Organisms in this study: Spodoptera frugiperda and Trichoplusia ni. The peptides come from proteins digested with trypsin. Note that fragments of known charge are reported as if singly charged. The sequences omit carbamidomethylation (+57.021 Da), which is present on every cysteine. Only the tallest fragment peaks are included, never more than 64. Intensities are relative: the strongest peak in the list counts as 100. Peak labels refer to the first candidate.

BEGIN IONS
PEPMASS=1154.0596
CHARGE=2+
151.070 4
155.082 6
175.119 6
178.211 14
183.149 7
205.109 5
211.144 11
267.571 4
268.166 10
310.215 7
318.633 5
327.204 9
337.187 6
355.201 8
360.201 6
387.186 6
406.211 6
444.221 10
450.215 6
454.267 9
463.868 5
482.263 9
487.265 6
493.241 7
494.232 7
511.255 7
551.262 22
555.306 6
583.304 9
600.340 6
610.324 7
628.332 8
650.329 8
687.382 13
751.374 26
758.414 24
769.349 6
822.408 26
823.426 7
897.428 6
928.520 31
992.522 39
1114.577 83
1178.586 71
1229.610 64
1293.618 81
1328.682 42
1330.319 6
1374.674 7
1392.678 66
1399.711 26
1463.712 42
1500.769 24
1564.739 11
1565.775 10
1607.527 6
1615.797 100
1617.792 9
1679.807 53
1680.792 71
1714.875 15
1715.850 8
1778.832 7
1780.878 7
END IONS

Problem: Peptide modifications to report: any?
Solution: Yes. Modification(s): oxidation on M21.

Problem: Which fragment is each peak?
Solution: 175.12 y1, 450.22 y3, 551.26 y4, 650.33 y5, 751.37 y6, 822.41 y7, 992.52 y9, 1178.59 y11, 1293.62 y12, 1392.68 y13, 1463.71 y14, 1564.74 y15, 1679.81 y16, 1778.83 y17, 628.33 b7, 487.27 y4-CH4SO, 687.38 y6-CH4SO, 758.41 y7-CH4SO, 928.52 y9-CH4SO, 1229.61 y12-CH4SO, 1328.68 y13-CH4SO, 1374.67 y13-H2O, 1399.71 y14-CH4SO, 1500.77 y15-CH4SO, 1615.80 y16-CH4SO, 511.26 b6-H2O, 610.32 b7-H2O, 897.43 b10-H2O, 155.08 internal-GP, 183.15 internal-PL-CO, 211.14 internal-PL, 268.17 internal-GPL, 310.22 internal-PLV, 355.20 internal-SGPL, 387.19 internal-VDTA

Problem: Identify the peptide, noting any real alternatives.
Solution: SSSGPLVDTAVDGEGIATVTM[+15.9949]QR 99%

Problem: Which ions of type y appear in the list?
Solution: y1, y3, y4, y5, y6, y7, y9, y11, y12, y13, y14, y15, y16 and y17.

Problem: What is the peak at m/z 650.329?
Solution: The peak at m/z 650.329 is y5: the last 5 residues (VTMQR), charge 1+.

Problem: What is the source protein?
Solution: Enoyl-CoA delta isomerase 1, mitochondrial (LOC113501328, A0A7E5WCV4, Trichoplusia ni), residues 22 to 44.

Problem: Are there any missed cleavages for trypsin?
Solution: No missed cleavages.